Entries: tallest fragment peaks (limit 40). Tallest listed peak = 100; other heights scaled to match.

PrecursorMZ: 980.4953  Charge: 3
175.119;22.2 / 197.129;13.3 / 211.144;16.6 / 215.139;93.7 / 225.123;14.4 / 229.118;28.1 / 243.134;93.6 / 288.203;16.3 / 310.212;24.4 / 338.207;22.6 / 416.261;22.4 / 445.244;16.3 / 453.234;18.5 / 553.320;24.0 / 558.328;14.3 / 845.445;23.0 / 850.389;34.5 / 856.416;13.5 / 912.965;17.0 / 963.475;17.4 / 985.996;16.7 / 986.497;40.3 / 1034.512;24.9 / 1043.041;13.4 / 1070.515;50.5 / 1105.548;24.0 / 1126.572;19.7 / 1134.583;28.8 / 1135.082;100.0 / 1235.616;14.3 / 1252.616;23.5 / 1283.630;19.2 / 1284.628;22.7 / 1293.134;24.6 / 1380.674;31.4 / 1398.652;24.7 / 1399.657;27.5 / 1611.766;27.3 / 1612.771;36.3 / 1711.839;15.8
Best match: ELIDSNPSIFLVNVDNVGSNQMHQIR
Confidence: good, 90%
Mods: none
Calculated mass: 2938.4607 Da
Cleavages seen: 11 of 25
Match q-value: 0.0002
Peak labels:
  175.119 y1
  215.139 a2
  225.123 b2-H2O
  229.118 int(ID)
  243.134 b2
  288.203 y2
  338.207 b3-H2O
  416.261 y3
  445.244 int(PSIF)
  453.234 b4-H2O
  553.320 y4
  558.328 int(PSIFL)
  985.996 y17++
  1070.515 y9
  1134.583 y20++
  1283.630 y11
  1284.628 y11 iso1
  1398.652 y12
  1399.657 y12 iso1
  1611.766 y14
  1612.771 y14 iso1

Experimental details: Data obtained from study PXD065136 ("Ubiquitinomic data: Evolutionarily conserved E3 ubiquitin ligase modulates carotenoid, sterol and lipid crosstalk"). Derived from Phaffia rhodozyma. Conditions of this sample: strain: CBS 6938; material: cells; time: 12 h culture; extract: K-ε-GG ubiquitin remnant peptide enrichment. Enzyme used for proteolysis: trypsin. MS/MS on Q Exactive HF-X, fragmentation by HCD.